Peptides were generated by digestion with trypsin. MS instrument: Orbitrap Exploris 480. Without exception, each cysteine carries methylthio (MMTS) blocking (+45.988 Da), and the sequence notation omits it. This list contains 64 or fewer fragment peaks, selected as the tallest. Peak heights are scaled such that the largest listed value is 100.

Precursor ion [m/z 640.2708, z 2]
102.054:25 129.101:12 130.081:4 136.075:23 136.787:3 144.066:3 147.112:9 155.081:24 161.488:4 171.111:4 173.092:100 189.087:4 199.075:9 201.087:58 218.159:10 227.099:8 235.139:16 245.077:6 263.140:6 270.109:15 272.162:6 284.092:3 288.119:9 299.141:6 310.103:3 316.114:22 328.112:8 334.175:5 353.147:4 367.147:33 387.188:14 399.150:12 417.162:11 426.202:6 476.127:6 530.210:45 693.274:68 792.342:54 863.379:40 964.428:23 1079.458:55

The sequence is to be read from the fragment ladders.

For the precursor at m/z 640.2708 in charge state 2+, the neutral mass is 1278.527 Da.

With water plus a proton (19.018) as the starting point, the y ladder from the C-terminus reads:
y1 147.112: +128.094 = K
y3 367.147: +220.035 = perhaps A + C(+45.99) (order unknown)
y4 530.210: +163.063 = Y
y5 693.274: +163.064 = Y
y6 792.342: +99.068 = V
y7 863.379: +71.037 = A
y8 964.428: +101.049 = T
y9 1079.458: +115.030 = D
Gap between the last y ion and the whole peptide (MH+): 200.08 = perhaps A + E (order unknown)

b ladder, starting at 1.007 for a proton, read from the N-terminus:
b2 201.087: +200.080 = perhaps A + E (order unknown)
b3 316.114: +115.027 = D
b4 417.162: +101.048 = T

Sequence with mass gaps: [200.080]DTAVYY[220.035]K.

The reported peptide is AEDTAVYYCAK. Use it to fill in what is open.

The gap of 200.080 is AE, calculated 200.080.
The gap of 220.035 is C(mmts)A, calculated 220.034.
The peptide's calculated mass is 1278.526 Da.

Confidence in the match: 0.99
Annotation:
mz,ion
147.112,y1
367.147,y3
530.210,y4
693.274,y5
792.342,y6
863.379,y7
964.428,y8
1079.458,y9
201.087,b2
316.114,b3
417.162,b4
129.101,y1-H2O
399.150,b4-H2O
173.092,a2
288.119,a3
171.111,int(AV)
245.077,int(ED)
263.140,int(VY)
272.162,int(TAV)
334.175,int(AVY)
387.188,int(DTAV)
426.202,int(VYY)
476.127,int(YYC)
102.054,imm(E)
136.075,imm(Y)